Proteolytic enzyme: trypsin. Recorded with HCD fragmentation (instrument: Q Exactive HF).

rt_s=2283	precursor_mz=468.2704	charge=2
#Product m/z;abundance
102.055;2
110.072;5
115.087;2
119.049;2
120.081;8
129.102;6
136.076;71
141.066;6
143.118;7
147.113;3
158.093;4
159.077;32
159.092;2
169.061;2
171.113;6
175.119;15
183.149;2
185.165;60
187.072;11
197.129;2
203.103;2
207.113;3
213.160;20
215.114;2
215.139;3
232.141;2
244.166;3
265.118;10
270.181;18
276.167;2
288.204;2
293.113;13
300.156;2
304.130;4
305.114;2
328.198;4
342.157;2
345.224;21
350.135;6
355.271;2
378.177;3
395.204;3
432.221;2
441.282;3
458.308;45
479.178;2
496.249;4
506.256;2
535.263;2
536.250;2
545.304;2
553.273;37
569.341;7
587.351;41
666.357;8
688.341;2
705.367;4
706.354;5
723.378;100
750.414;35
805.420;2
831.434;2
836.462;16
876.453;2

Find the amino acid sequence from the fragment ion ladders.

The neutral mass of the precursor (m/z 468.2704, 2+) is 934.526 Da.

Starting from water plus a proton (19.018), the y series reads from the C-terminus:
y1 175.119: +156.101 = R
y2 232.141: +57.022 = G
y3 395.204: +163.063 = Y
y4 496.249: +101.045 = T
y5 553.273: +57.024 = G
y6 666.357: +113.084 = L/I
y7 723.378: +57.021 = G
y8 836.462: +113.084 = L/I
MH+ - last y ion: 99.07 = V

Reading from the N-terminal end, the b series starts at a proton (1.007):
b2 213.160: +212.153 = tentatively L/I + V, order unknown
b3 270.181: +57.021 = G

The match is the peptide VLGLGTYGR. Its calculated mass is 934.524 Da. Telling L from I takes more than these masses.

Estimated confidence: 0.99
What each peak is:
  136.076 immonium Y
  141.066 internal-GT-H2O
  143.118 internal-LG-CO
  158.093 y(1)-NH3
  159.077 internal-GT
  171.113 internal-LG
  175.119 y(1)
  185.165 a(2)
  213.160 b(2)
  215.114 y(2)-NH3
  232.141 y(2)
  265.118 internal-TY
  270.181 b(3)
  378.177 y(3)-NH3
  395.204 y(3)
  496.249 y(4)
  535.263 y(5)-H2O
  536.250 y(5)-NH3
  553.273 y(5)
  666.357 y(6)
  705.367 y(7)-H2O
  706.354 y(7)-NH3
  723.378 y(7)
  836.462 y(8)